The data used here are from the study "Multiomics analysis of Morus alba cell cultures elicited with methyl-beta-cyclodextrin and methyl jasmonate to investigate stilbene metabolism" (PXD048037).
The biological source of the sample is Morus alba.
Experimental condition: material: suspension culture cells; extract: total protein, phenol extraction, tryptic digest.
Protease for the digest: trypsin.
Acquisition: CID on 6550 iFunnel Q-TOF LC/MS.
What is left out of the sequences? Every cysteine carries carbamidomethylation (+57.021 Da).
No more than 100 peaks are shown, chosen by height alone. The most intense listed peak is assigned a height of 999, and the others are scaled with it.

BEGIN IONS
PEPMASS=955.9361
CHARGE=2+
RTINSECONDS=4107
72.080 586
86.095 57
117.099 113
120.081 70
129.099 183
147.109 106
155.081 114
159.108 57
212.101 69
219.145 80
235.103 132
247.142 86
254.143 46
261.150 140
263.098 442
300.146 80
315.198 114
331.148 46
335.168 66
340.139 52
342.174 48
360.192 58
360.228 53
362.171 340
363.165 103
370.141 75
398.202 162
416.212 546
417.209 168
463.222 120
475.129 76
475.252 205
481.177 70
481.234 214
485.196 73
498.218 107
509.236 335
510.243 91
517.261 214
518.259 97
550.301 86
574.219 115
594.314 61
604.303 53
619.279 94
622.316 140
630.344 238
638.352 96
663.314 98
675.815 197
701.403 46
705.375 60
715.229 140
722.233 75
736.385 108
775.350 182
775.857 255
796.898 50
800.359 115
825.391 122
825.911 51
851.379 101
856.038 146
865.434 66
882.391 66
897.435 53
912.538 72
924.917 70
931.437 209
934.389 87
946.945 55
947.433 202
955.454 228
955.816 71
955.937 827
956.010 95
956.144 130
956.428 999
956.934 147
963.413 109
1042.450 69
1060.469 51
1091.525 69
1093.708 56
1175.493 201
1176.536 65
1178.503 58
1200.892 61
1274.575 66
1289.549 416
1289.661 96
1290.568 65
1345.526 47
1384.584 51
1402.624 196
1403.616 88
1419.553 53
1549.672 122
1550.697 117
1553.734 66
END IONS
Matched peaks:
147.109  y1
416.212  y4
517.261  y5
630.344  y6
931.437  y9
1060.469  y10
1175.493  y11
1289.549  y12
1402.624  y13
1549.672  y14
775.350  y14(2+)
882.391  y16(2+)
263.098  b2
362.171  b3
509.236  b4
622.316  b5
851.379  b7
398.202  y4-18
1042.450  y10-18
604.303  b5-18
963.413  b8-17
235.103  a2
946.945  prec-18(2+)
947.433  prec-17(2+)
155.081  internal-GP
247.142  internal-VF
360.228  internal-VFI
475.129  internal-DEDD
475.252  internal-DVFI
72.080  imm. V
86.095  imm. L/I
120.081  imm. F
510.243  b4 isotope
775.857  y14(2+) isotope
1403.616  y13 isotope
Top hit: FDVFINDEDDALTGPDK
P(correct): 0.99
Could also be: none close
Formula: C84H123N19O32
Mass error: -0.3 ppm
Matched intensity: 46%
Cleavages seen: 12 of 16
Protein match: Polyphenol oxidase (L484_012131, W9RDC2)
Residues: 518-534